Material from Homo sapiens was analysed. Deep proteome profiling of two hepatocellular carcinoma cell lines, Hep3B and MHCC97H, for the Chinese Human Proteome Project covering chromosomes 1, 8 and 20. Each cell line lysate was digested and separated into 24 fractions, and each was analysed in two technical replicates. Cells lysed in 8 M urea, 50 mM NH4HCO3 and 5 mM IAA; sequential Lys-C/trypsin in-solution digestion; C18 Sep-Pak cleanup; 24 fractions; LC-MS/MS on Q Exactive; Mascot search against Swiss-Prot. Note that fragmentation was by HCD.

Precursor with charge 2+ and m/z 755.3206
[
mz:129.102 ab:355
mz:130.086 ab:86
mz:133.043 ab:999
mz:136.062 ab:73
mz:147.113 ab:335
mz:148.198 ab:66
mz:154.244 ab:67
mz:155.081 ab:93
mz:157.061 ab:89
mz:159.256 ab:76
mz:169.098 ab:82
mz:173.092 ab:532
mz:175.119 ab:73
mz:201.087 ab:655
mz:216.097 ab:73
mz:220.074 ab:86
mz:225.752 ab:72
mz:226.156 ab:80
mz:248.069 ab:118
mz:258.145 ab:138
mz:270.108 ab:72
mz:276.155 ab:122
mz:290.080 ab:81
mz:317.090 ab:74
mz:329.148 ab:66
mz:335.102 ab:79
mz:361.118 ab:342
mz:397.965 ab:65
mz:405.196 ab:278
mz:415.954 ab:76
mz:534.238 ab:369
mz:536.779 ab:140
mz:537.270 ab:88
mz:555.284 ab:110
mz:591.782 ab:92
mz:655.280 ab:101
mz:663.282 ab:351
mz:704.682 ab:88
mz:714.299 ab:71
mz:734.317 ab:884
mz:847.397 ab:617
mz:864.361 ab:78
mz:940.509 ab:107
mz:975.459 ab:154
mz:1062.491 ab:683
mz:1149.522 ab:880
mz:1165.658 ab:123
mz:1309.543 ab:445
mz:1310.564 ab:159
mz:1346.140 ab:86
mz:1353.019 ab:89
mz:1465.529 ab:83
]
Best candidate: AEC[+57.0215]SSQLAEEEEK
Chance of being right: 0.99
Calculated mass: 1508.6301 Da | Intensity explained: 79% | Bonds covered: 11 of 12 | From protein: Myosin-10 (MYH10, P35580) | Protein positions: 1009-1021 | Organism: Homo sapiens | Order not shown by the fragments: A1-E2
Peaks accounted for:
y1-H2O+ 129.102
y1-NH3+ 130.086
immonium C(cam) 133.043
y1+ 147.113
a2+ 173.092
b2+ 201.087
int(SQ) 216.097
int(C[+57.0215]S-CO) 220.074
int(C[+57.0215]S) 248.069
y2-H2O+ 258.145
y2+ 276.155
int(EC[+57.0215]) 290.080
int(C[+57.0215]SS-H2O) 317.090
int(C[+57.0215]SS) 335.102
b3+ 361.118
y3+ 405.196
y4+ 534.238
y11++ 655.280
y5+ 663.282
y6+ 734.317
y7+ 847.397
y8+ 975.459
y9+ 1062.491
y10+ 1149.522
y11+ 1309.543